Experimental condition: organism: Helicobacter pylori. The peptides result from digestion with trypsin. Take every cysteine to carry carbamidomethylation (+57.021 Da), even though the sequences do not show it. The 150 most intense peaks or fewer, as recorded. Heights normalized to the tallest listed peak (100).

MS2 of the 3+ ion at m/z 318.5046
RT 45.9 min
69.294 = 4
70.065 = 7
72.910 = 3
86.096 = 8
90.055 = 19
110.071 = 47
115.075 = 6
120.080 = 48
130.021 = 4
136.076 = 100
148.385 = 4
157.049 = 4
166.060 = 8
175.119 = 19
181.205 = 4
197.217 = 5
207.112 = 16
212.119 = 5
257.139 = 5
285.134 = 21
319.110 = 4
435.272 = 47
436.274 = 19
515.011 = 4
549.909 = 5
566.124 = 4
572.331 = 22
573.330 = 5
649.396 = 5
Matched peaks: 175.119 y1, 435.272 y3, 572.331 y4, 207.112 a2, 257.139 internal FH-CO, 285.134 internal FH, 86.096 immonium L/I, 110.071 immonium H, 120.080 immonium F, 136.076 immonium Y, 436.274 y3 isotope, 573.330 y4 isotope
Best match: AYFHFLR 0.85
Modified residues: none
Calculated mass: 952.4919 Da
Mass error: +0.1 ppm
Backbone bonds with an ion: 3 of 6
Precursor neutral mass: 952.492 Da
Stretches of unproven order: A1-F3, F5-L6